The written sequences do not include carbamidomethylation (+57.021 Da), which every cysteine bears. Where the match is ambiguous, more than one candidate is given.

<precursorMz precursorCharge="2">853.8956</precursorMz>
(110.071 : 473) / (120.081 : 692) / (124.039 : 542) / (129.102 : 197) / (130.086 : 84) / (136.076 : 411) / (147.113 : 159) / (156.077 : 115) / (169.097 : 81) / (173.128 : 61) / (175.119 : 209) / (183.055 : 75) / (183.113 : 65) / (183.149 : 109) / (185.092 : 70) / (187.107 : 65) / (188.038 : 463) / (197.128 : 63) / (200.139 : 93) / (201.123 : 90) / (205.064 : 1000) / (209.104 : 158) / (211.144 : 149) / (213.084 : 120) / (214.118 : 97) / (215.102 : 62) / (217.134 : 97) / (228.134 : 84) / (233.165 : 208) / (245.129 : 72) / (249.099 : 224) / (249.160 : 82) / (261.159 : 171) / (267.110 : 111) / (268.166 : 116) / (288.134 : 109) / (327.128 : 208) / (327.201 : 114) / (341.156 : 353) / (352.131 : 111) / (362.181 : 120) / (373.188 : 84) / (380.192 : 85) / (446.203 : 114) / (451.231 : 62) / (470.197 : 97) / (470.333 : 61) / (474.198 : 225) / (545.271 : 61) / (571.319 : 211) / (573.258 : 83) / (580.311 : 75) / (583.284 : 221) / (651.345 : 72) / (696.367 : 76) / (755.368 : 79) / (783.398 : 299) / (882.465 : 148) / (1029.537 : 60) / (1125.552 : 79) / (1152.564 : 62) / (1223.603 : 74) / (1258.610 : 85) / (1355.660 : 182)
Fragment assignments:
Imm-H	110.07
Imm-F	120.08
b2	205.06
b3-CH4SO	288.13
internal-PDN	327.13
y3	341.16
b3	352.13
internal-LEH-H2O	362.18
internal-LEH	380.19
internal-LEHA	451.23
y4	470.20
internal-FPDN	474.20
y5	583.28
y6	696.37
y7	783.40
y8	882.47
y9	1029.54
y10-H2O	1125.55
y11	1258.61
y12	1355.66
Likeliest peptide: GM[+15.9949]FPDNFVSILEHAN
Confidence: high, 99%
Molecular formula: C76H111N19O24S; Mass error: -0.2 ppm; Matched intensity: 45%; Bonds covered: 10 of 14; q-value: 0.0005; Neutral mass: 1705.777 Da; Stretches of unproven order: G1-M2, D5-N6, H13-N15

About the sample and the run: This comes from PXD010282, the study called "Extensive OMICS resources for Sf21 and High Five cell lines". Organisms in this study: Spodoptera frugiperda and Trichoplusia ni. Sample details: strain: Sf21; material: cells; extract: tryptic peptides, high pH reversed-phase prefractionated; method: MaxQuant Andromeda peak list, HCD FTMS. The digesting enzyme was trypsin. These are deconvoluted peaks, so an ion of higher charge, the precursor included, can appear at its 1+ m/z.